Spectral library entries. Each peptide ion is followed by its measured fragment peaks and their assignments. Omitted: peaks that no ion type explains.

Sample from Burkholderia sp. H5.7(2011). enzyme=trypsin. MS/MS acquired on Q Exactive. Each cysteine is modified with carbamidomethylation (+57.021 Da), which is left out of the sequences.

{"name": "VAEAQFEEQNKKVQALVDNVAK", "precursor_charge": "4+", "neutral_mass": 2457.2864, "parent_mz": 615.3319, "peaks": [
  {"moz": 171.113, "int": 999, "ion": "b2"},
  {"moz": 173.092, "int": 438, "ion": "int AE-CO"},
  {"moz": 183.077, "int": 270, "ion": "int AE-H2O"},
  {"moz": 185.165, "int": 764, "ion": "int LV-CO"},
  {"moz": 200.103, "int": 447, "ion": "int AQ"},
  {"moz": 201.088, "int": 642, "ion": "int AE"},
  {"moz": 213.160, "int": 757, "ion": "int LV"},
  {"moz": 218.150, "int": 434, "ion": "y2"},
  {"moz": 300.156, "int": 229, "ion": "b3"},
  {"moz": 311.135, "int": 392, "ion": "int EAQ-H2O"},
  {"moz": 329.146, "int": 272, "ion": "int EAQ"},
  {"moz": 431.262, "int": 320, "ion": "y4"},
  {"moz": 546.286, "int": 272, "ion": "y5"},
  {"moz": 645.361, "int": 420, "ion": "y6"},
  {"moz": 654.025, "int": 255, "ion": "y17 3+"},
  {"moz": 720.387, "int": 422, "ion": "y19 3+"},
  {"moz": 758.441, "int": 285, "ion": "y7"},
  {"moz": 763.394, "int": 566, "ion": "y20 3+"},
  {"moz": 787.077, "int": 297, "ion": "y21 3+"},
  {"moz": 829.478, "int": 419, "ion": "y8"},
  {"moz": 842.475, "int": 362, "ion": "y15 2+"},
  {"moz": 898.490, "int": 205, "ion": "y16-NH3 2+"},
  {"moz": 906.997, "int": 446, "ion": "y16 2+"},
  {"moz": 957.541, "int": 331, "ion": "y9"},
  {"moz": 980.533, "int": 895, "ion": "y17 2+"},
  {"moz": 1056.609, "int": 274, "ion": "y10"},
  {"moz": 1080.080, "int": 200, "ion": "y19 2+"}
]}
Confidence: 0.99

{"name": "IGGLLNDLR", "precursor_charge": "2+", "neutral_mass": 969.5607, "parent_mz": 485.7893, "peaks": [
  {"moz": 86.097, "int": 999, "ion": "immonium L/I"},
  {"moz": 143.118, "int": 85, "ion": "a2"},
  {"moz": 171.113, "int": 138, "ion": "b2"},
  {"moz": 175.119, "int": 72, "ion": "y1"},
  {"moz": 200.139, "int": 19, "ion": "a3"},
  {"moz": 228.134, "int": 175, "ion": "b3"},
  {"moz": 288.203, "int": 258, "ion": "y2"},
  {"moz": 313.223, "int": 84, "ion": "a4"},
  {"moz": 341.218, "int": 37, "ion": "b4"},
  {"moz": 343.163, "int": 13, "ion": "int LND"},
  {"moz": 403.228, "int": 25, "ion": "y3"},
  {"moz": 500.245, "int": 17, "ion": "y4-NH3"},
  {"moz": 517.273, "int": 109, "ion": "y4"},
  {"moz": 630.357, "int": 198, "ion": "y5"},
  {"moz": 743.441, "int": 31, "ion": "y6"},
  {"moz": 800.462, "int": 141, "ion": "y7"},
  {"moz": 840.459, "int": 21, "ion": "y8-NH3"},
  {"moz": 857.485, "int": 427, "ion": "y8"}
]}
Confidence: 0.99

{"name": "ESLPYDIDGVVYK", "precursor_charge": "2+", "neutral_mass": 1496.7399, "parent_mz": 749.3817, "peaks": [
  {"moz": 129.103, "int": 272, "ion": "y1-H2O"},
  {"moz": 130.086, "int": 128, "ion": "y1-NH3"},
  {"moz": 136.076, "int": 235, "ion": "immonium Y"},
  {"moz": 147.113, "int": 210, "ion": "y1"},
  {"moz": 189.087, "int": 100, "ion": "a2"},
  {"moz": 199.072, "int": 558, "ion": "b2-H2O"},
  {"moz": 217.082, "int": 387, "ion": "b2"},
  {"moz": 233.129, "int": 513, "ion": "int PY-CO"},
  {"moz": 261.123, "int": 214, "ion": "int PY"},
  {"moz": 310.176, "int": 350, "ion": "y2"},
  {"moz": 312.155, "int": 237, "ion": "b3-H2O"},
  {"moz": 371.194, "int": 79, "ion": "int DGVV"},
  {"moz": 376.150, "int": 558, "ion": "int PYD"},
  {"moz": 409.249, "int": 137, "ion": "y3"},
  {"moz": 461.238, "int": 105, "ion": "int SLPY"},
  {"moz": 489.234, "int": 161, "ion": "int LPYD"},
  {"moz": 565.336, "int": 383, "ion": "y5"},
  {"moz": 584.799, "int": 889, "ion": "y10 2+"},
  {"moz": 680.363, "int": 276, "ion": "y6"},
  {"moz": 793.444, "int": 306, "ion": "y7"},
  {"moz": 908.474, "int": 728, "ion": "y8"},
  {"moz": 1071.536, "int": 594, "ion": "y9"},
  {"moz": 1168.590, "int": 999, "ion": "y10"}
]}
Confidence: 0.99